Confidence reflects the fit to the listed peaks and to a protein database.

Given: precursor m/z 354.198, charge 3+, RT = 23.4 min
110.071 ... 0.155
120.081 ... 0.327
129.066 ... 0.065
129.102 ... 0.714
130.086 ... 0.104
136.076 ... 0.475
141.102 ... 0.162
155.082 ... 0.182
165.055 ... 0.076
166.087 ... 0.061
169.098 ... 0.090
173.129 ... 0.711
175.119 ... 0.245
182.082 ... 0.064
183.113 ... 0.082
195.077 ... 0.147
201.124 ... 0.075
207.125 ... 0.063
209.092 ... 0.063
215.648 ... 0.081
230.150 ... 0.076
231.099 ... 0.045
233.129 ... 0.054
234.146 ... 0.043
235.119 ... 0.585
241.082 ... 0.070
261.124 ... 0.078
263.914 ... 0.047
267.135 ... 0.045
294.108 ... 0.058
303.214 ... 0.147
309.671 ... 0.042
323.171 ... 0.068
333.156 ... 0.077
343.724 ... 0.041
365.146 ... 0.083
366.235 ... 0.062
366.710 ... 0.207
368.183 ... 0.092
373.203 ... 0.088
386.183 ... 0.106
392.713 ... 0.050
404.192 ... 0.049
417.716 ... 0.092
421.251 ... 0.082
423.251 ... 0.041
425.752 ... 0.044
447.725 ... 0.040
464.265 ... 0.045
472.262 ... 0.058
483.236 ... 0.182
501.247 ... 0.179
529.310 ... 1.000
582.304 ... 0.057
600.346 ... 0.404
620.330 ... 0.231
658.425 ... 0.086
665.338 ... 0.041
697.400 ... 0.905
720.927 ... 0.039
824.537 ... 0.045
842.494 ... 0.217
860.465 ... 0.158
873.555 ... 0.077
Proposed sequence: TVYPAPEKR
Assignment confidence: 0.99
Modifications: none; Theoretical neutral mass: 1059.5713 Da; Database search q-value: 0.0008; Neutral mass: 1059.572 Da
Explained peaks: y1 at 175.12; y2 at 303.21; y4 at 529.31; y5 at 600.35; y6 at 697.40; y7 at 860.47; b2 at 201.12; b2-H2O at 183.11; a2 at 173.13; int(PA-CO) at 141.10; int(PA) at 169.10; int(YP-CO) at 233.13; int(YP) at 261.12; imm Y at 136.08

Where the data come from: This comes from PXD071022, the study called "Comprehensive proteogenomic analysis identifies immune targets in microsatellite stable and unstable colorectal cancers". organism=Homo sapiens. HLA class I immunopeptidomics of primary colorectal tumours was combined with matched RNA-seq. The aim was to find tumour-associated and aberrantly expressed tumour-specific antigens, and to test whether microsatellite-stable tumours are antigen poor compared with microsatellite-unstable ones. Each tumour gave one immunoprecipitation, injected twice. Sample details: material: primary tumor tissue (colon); clinical group: colorectal adenocarcinoma; extract: HLA class I peptides (W6/32 immunoprecipitation). Keep in mind that nobody digested this sample with a protease before measuring it. Instrument: Orbitrap Ascend.